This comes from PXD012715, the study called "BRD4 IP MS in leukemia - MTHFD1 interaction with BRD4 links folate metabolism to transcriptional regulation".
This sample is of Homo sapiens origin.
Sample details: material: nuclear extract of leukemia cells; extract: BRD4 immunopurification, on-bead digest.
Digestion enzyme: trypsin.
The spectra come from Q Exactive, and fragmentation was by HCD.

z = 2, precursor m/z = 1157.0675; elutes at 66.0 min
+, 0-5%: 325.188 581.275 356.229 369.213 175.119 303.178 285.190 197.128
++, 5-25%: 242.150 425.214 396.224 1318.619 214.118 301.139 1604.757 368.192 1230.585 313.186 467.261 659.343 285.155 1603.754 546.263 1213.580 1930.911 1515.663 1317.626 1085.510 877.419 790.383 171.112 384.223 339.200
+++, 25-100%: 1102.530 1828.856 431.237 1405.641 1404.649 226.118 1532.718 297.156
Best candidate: VAAAATPQAQSSQPQSMLDQQR (confidence 99%)
Modified residues: none | Chemical formula: C94H157N31O35S | Calculated monoisotopic mass: 2312.1179 Da | Explained intensity: 84% | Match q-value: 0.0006 | From protein: Bromodomain-containing protein 4 (BRD4, O60885) | Location: 1304-1325 | Species: Homo sapiens | Observed mass: 2312.120 Da | Termini: one end was not made by the enzyme | Residues the ladder does not order: V1-A2, P7-Q8, P14-Q15
Fragment annotation: 1102.530 y9, 1828.856 y16, 431.237 y3, 1405.641 y12 isotope, 1404.649 y12, 226.118 internal-PQ, 1532.718 y13, 297.156 internal-PQA, 242.150 b3, 425.214 internal-PQAQ, 214.118 internal-AAA, 1604.757 y14 isotope, 1230.585 y10, 313.186 b4, 467.261 b6-H2O, 659.343 y5, 285.155 internal-AAAA, 1603.754 y14, 546.263 y4, 1317.626 y11, 1085.510 y9-NH3, 877.419 y7, 790.383 y6, 171.112 b2, 384.223 b5, 356.229 a5, 175.119 y1, 303.178 y2, 285.190 a4